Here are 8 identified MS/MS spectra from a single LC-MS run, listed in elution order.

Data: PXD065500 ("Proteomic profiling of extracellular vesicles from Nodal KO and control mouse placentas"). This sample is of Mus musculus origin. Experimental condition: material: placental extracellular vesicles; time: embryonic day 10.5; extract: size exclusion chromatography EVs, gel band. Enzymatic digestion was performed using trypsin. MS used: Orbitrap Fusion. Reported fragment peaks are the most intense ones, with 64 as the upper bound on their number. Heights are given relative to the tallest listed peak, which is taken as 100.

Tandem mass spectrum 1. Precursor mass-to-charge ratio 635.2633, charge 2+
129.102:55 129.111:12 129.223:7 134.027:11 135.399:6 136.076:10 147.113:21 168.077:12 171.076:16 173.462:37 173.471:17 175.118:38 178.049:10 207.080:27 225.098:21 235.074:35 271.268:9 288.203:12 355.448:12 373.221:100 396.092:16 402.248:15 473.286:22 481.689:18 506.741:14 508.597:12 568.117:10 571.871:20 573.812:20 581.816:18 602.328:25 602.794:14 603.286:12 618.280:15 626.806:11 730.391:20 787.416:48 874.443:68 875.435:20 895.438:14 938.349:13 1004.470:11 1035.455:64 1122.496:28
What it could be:
1. M[+15.9949]SC[+58.0055]SGQEANLR - strong
Interpreted peaks:
129.102 55 ?
129.111 12 imm R
129.223 7 ?
134.027 11 ?
135.399 6 ?
136.076 10 ?
147.113 21 ?
168.077 12 ?
171.076 16 b2-CH4SO
173.462 37 ?
173.471 17 ?
175.118 38 y1
178.049 10 ?
207.080 27 a2
225.098 21 ?
235.074 35 b2
271.268 9 ?
288.203 12 y2
355.448 12 ?
373.221 100 ?
396.092 16 b3
402.248 15 y3
473.286 22 y4
481.689 18 ?
506.741 14 ?
508.597 12 ?
568.117 10 ?
571.871 20 ?
573.812 20 ?
581.816 18 ?
602.328 25 y5
602.794 14 ?
603.286 12 ?
618.280 15 ?
626.806 11 ?
730.391 20 y6
787.416 48 y7
874.443 68 y8
875.435 20 y8 isotope
895.438 14 ?
938.349 13 ?
1004.470 11 ?
1035.455 64 y9
1122.496 28 y10

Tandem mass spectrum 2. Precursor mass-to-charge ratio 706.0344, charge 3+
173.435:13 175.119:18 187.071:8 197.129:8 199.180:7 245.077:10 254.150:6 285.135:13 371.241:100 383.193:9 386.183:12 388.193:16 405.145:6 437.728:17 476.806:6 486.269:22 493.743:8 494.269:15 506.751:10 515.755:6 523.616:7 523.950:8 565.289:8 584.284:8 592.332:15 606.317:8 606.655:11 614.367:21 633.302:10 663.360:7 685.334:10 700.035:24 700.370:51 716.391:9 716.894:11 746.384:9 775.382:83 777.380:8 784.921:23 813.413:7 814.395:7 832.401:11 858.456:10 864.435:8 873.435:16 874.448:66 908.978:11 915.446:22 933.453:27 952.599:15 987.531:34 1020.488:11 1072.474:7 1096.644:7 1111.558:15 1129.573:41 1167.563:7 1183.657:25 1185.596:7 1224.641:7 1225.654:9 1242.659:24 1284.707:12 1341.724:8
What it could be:
1. EGITFHFTPVLVC[+58.0055]KDPVR - strong
Interpreted peaks:
173.435 13 ?
175.119 18 y1
187.071 8 b2
197.129 8 internal PV
199.180 7 ?
245.077 10 ?
254.150 6 ?
285.135 13 internal FH
371.241 100 y3
383.193 9 b4-H2O
386.183 12 internal TFH
388.193 16 y6++
405.145 6 internal C[+58.0055]KD
437.728 17 y7++
476.806 6 ?
486.269 22 y4
493.743 8 ?
494.269 15 y8++
506.751 10 b9-H2O++
515.755 6 b9++
523.616 7 ?
523.950 8 ?
565.289 8 b10++
584.284 8 ?
592.332 15 y10++
606.317 8 y15+++
606.655 11 y15+++ isotope
614.367 21 y5
633.302 10 ?
663.360 7 ?
685.334 10 b6
700.035 24 precursor-H2O+++
700.370 51 precursor-NH3+++
716.391 9 y12++
716.894 11 y12++ isotope
746.384 9 ?
775.382 83 y6
777.380 8 ?
784.921 23 y13++
813.413 7 ?
814.395 7 b7-H2O
832.401 11 b7
858.456 10 y14++
864.435 8 b15-H2O++
873.435 16 b15++
874.448 66 y7
908.978 11 y15++
915.446 22 b8-H2O
933.453 27 b8
952.599 15 ?
987.531 34 y8
1020.488 11 ?
1072.474 7 ?
1096.644 7 ?
1111.558 15 b10-H2O
1129.573 41 b10
1167.563 7 ?
1183.657 25 y10
1185.596 7 ?
1224.641 7 b11-H2O
1225.654 9 b11-H2O isotope
1242.659 24 b11
1284.707 12 y11
1341.724 8 b12

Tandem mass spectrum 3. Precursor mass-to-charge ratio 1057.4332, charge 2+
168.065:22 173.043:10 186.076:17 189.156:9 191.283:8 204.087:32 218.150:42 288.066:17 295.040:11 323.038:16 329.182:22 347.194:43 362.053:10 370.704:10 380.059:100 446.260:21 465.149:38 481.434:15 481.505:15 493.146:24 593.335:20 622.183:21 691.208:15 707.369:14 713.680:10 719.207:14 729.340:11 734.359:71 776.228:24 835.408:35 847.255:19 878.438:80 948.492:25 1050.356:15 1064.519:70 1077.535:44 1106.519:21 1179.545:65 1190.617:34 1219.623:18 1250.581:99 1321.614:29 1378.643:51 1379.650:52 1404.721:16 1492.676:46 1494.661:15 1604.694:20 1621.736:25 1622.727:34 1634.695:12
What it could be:
1. C[+58.0055]C[+58.0055]GLENGAADWGNNFVEAK - strong
Interpreted peaks:
168.065 22 ?
173.043 10 ?
186.076 17 ?
189.156 9 ?
191.283 8 ?
204.087 32 ?
218.150 42 y2
288.066 17 ?
295.040 11 a2
323.038 16 b2
329.182 22 y3-H2O
347.194 43 y3
362.053 10 b3-H2O
370.704 10 ?
380.059 100 b3
446.260 21 y4
465.149 38 a4
481.434 15 ?
481.505 15 ?
493.146 24 b4
593.335 20 y5
622.183 21 b5
691.208 15 ?
707.369 14 y6
713.680 10 ?
719.207 14 b6-NH3
729.340 11 ?
734.359 71 ?
776.228 24 b7-NH3
835.408 35 ?
847.255 19 b8-NH3
878.438 80 y8
948.492 25 ?
1050.356 15 b10
1064.519 70 y9
1077.535 44 ?
1106.519 21 ?
1179.545 65 y10
1190.617 34 ?
1219.623 18 ?
1250.581 99 y11
1321.614 29 y12
1378.643 51 y13
1379.650 52 y13 isotope
1404.721 16 ?
1492.676 46 y14
1494.661 15 ?
1604.694 20 y15-NH3
1621.736 25 y15
1622.727 34 y15 isotope
1634.695 12 ?

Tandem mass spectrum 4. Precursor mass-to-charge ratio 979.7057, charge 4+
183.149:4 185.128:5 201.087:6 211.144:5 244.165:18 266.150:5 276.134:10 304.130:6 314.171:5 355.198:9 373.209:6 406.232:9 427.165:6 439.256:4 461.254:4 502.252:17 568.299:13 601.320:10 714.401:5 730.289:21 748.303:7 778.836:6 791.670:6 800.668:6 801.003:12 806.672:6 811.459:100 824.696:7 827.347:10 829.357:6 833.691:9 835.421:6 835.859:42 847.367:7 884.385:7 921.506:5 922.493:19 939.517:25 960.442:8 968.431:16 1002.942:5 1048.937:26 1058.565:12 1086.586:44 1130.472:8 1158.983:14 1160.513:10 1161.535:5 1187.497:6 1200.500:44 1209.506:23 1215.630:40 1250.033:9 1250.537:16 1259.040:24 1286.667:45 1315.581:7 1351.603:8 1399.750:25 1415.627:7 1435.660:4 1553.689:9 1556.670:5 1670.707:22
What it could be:
1. KYEATLEKC[+58.0055]C[+58.0055]AEANPPAC[+58.0055]YGTVLAEFQPLVEEPK - strong
Interpreted peaks:
183.149 4 internal PL-CO
185.128 5 internal LA
201.087 6 internal EA
211.144 5 internal PL
244.165 18 y2
266.150 5 internal PPA
276.134 10 internal FQ
304.130 6 ?
314.171 5 internal LAE
355.198 9 y3-H2O
373.209 6 y3
406.232 9 y7++
427.165 6 internal PPAC[+58.0055]
439.256 4 internal PLVE
461.254 4 y8-H2O++
502.252 17 y4
568.299 13 internal PLVEE
601.320 10 y5
714.401 5 y6
730.289 21 ?
748.303 7 ?
778.836 6 b13++
791.670 6 ?
800.668 6 ?
801.003 12 ?
806.672 6 b21+++
811.459 100 y7
824.696 7 ?
827.347 10 b14-NH3++
829.357 6 ?
833.691 9 ?
835.421 6 b7
835.859 42 b14++
847.367 7 ?
884.385 7 b15++
921.506 5 y8-H2O
922.493 19 y8-NH3
939.517 25 y8
960.442 8 ?
968.431 16 b17++
1002.942 5 ?
1048.937 26 b18++
1058.565 12 ?
1086.586 44 y9
1130.472 8 b19++
1158.983 14 b20++
1160.513 10 ?
1161.535 5 ?
1187.497 6 ?
1200.500 44 b21-H2O++
1209.506 23 b21++
1215.630 40 y10
1250.033 9 b22-H2O++
1250.537 16 b22-NH3++
1259.040 24 b22++
1286.667 45 y11
1315.581 7 b23++
1351.603 8 ?
1399.750 25 y12
1415.627 7 b25++
1435.660 4 ?
1553.689 9 ?
1556.670 5 b13
1670.707 22 b14

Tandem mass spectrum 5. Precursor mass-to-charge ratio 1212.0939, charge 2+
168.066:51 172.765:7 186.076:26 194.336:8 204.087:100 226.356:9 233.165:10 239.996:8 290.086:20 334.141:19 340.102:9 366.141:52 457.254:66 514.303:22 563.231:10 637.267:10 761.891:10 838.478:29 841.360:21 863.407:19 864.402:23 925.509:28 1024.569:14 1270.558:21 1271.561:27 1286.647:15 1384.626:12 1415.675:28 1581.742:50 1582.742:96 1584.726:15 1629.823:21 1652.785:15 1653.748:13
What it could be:
1. VFVGEDFTIEC[+58.0055]TVSPVQPLER - strong
Interpreted peaks:
168.066 51 ?
172.765 7 ?
186.076 26 ?
194.336 8 ?
204.087 100 ?
226.356 9 ?
233.165 10 ?
239.996 8 ?
290.086 20 ?
334.141 19 ?
340.102 9 ?
366.141 52 ?
457.254 66 ?
514.303 22 y4
563.231 10 ?
637.267 10 ?
761.891 10 ?
838.478 29 y7
841.360 21 ?
863.407 19 ?
864.402 23 ?
925.509 28 y8
1024.569 14 y9
1270.558 21 ?
1271.561 27 ?
1286.647 15 y11
1384.626 12 ?
1415.675 28 y12
1581.742 50 ?
1582.742 96 ?
1584.726 15 ?
1629.823 21 y14
1652.785 15 ?
1653.748 13 ?

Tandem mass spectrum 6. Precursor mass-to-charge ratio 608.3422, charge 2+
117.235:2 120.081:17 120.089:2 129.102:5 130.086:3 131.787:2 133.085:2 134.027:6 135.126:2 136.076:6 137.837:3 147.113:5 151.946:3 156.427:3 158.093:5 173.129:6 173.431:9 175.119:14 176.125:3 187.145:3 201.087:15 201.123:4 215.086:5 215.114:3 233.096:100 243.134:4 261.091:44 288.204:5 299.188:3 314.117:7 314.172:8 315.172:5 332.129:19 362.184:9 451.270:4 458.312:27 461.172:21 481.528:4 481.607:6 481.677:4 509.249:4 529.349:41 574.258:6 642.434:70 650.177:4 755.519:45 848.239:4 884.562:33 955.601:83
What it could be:
1. C[+58.0055]VAEIIAGLIR - strong
Interpreted peaks:
117.235 2 ?
120.081 17 ?
120.089 2 ?
129.102 5 ?
130.086 3 ?
131.787 2 ?
133.085 2 ?
134.027 6 a1
135.126 2 ?
136.076 6 ?
137.837 3 ?
147.113 5 ?
151.946 3 ?
156.427 3 ?
158.093 5 y1-NH3
173.129 6 ?
173.431 9 ?
175.119 14 y1
176.125 3 y1 isotope
187.145 3 ?
201.087 15 internal AE
201.123 4 ?
215.086 5 ?
215.114 3 ?
233.096 100 a2
243.134 4 internal EI
261.091 44 b2
288.204 5 y2
299.188 3 ?
314.117 7 b3-H2O
314.172 8 internal AEI
315.172 5 ?
332.129 19 b3
362.184 9 ?
451.270 4 ?
458.312 27 y4
461.172 21 b4
481.528 4 ?
481.607 6 ?
481.677 4 ?
509.249 4 ?
529.349 41 y5
574.258 6 b5
642.434 70 y6
650.177 4 ?
755.519 45 y7
848.239 4 ?
884.562 33 y8
955.601 83 y9

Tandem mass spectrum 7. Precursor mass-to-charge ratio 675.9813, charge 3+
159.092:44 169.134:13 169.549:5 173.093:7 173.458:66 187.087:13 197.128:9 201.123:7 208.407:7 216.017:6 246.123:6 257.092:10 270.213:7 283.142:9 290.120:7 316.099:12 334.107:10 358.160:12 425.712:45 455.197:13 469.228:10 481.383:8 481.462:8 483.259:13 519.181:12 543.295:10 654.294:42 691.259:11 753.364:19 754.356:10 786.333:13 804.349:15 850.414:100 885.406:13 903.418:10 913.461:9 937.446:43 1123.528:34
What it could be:
1. ATC[+58.0055]LEDLVWSPVAQFC[+58.0055]K - strong
Interpreted peaks:
159.092 44 imm W
169.134 13 internal PV-CO
169.549 5 ?
173.093 7 b2
173.458 66 ?
187.087 13 ?
197.128 9 internal PV
201.123 7 ?
208.407 7 ?
216.017 6 ?
246.123 6 ?
257.092 10 ?
270.213 7 ?
283.142 9 ?
290.120 7 y2-H2O
316.099 12 b3-H2O
334.107 10 b3
358.160 12 internal LED
425.712 45 y7++
455.197 13 y3
469.228 10 y8++
481.383 8 ?
481.462 8 ?
483.259 13 ?
519.181 12 internal C[+58.0055]LED
543.295 10 internal PVAQF
654.294 42 y5
691.259 11 b6
753.364 19 y6
754.356 10 y6 isotope
786.333 13 b7-H2O
804.349 15 b7
850.414 100 y7
885.406 13 b8-H2O
903.418 10 b8
913.461 9 ?
937.446 43 y8
1123.528 34 y9

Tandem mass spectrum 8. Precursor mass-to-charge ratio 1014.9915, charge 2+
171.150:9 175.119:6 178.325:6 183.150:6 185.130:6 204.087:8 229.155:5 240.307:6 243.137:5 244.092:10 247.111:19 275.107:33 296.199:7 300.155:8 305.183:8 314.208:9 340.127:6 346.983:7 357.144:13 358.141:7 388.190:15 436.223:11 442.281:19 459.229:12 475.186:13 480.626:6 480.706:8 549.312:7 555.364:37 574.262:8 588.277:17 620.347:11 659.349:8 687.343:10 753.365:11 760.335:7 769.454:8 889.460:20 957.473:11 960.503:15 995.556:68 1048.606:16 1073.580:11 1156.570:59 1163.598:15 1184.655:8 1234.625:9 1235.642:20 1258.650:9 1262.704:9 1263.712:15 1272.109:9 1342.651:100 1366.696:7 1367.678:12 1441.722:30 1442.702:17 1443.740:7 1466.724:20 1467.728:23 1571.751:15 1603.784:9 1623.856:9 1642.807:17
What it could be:
1. C[+58.0055]LIAEVWC[+58.0055]PEVDLPGLR - strong
Interpreted peaks:
171.150 9 ?
175.119 6 y1
178.325 6 ?
183.150 6 ?
185.130 6 internal IA
204.087 8 ?
229.155 5 ?
240.307 6 ?
243.137 5 ?
244.092 10 ?
247.111 19 a2
275.107 33 b2
296.199 7 ?
300.155 8 internal AEV
305.183 8 ?
314.208 9 ?
340.127 6 ?
346.983 7 ?
357.144 13 ?
358.141 7 ?
388.190 15 b3
436.223 11 ?
442.281 19 y4
459.229 12 b4
475.186 13 ?
480.626 6 ?
480.706 8 ?
549.312 7 ?
555.364 37 y5
574.262 8 ?
588.277 17 b5
620.347 11 ?
659.349 8 a6
687.343 10 b6
753.365 11 ?
760.335 7 ?
769.454 8 y7
889.460 20 ?
957.473 11 ?
960.503 15 ?
995.556 68 y9
1048.606 16 ?
1073.580 11 ?
1156.570 59 y10
1163.598 15 ?
1184.655 8 ?
1234.625 9 ?
1235.642 20 ?
1258.650 9 ?
1262.704 9 ?
1263.712 15 ?
1272.109 9 ?
1342.651 100 y11
1366.696 7 ?
1367.678 12 ?
1441.722 30 y12
1442.702 17 y12 isotope
1443.740 7 ?
1466.724 20 ?
1467.728 23 ?
1571.751 15 ?
1603.784 9 ?
1623.856 9 ?
1642.807 17 ?
Probably co-isolated: LISLTDENALAGNEELTVK (2+), giving b3 314.21, y8 889.46, y9 960.50, y10 1073.58, y15 1603.78